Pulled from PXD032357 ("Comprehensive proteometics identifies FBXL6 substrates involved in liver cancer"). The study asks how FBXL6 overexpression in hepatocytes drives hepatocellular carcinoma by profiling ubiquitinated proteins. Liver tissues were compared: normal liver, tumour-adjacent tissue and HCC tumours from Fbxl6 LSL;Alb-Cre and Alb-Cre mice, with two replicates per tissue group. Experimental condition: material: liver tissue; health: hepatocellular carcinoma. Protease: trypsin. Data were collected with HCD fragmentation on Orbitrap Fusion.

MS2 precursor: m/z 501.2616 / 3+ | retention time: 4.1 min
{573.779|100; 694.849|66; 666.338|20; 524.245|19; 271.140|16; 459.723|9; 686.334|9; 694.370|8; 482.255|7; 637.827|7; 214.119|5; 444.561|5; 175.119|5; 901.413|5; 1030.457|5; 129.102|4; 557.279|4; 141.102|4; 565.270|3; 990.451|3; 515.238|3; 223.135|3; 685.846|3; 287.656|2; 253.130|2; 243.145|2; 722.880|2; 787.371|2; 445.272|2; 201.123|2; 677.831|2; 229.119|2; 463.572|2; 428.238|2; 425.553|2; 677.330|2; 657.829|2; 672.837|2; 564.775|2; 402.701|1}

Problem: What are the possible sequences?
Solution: IK(+114.04)VENTEENRR
Estimated confidence: 99%
Runners-up: -

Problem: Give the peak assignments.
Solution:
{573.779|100 y9++; 694.849|66 y10++; 666.338|20 ?; 524.245|19 y8++; 271.140|16 ?; 459.723|9 y7++; 686.334|9 ?; 694.370|8 ?; 482.255|7 ?; 637.827|7 ?; 214.119|5 ?; 444.561|5 ?; 175.119|5 y1; 901.413|5 y7-NH3; 1030.457|5 y8-NH3; 129.102|4 ?; 557.279|4 y4-NH3; 141.102|4 ?; 565.270|3 y9-NH3++; 990.451|3 ?; 515.238|3 y8-H2O++; 223.135|3 y3++; 685.846|3 y10-H2O++; 287.656|2 y4++; 253.130|2 ?; 243.145|2 ?; 722.880|2 ?; 787.371|2 y6-NH3; 445.272|2 ?; 201.123|2 internal VE-CO; 677.831|2 ?; 229.119|2 internal VE; 463.572|2 ?; 428.238|2 y3-NH3; 425.553|2 ?; 677.330|2 ?; 657.829|2 ?; 672.837|2 ?; 564.775|2 y9-H2O++; 402.701|1 y6++}

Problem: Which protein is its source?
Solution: Fructose-bisphosphate aldolase B (Aldob, Q91Y97), residues 47 to 57.

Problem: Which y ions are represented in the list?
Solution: y1, y3, y4, y6, y7, y8, y9 and y10.

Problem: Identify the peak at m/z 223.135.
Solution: m/z 223.135, ion y3++, the last 3 residues (NRR), charge 2+.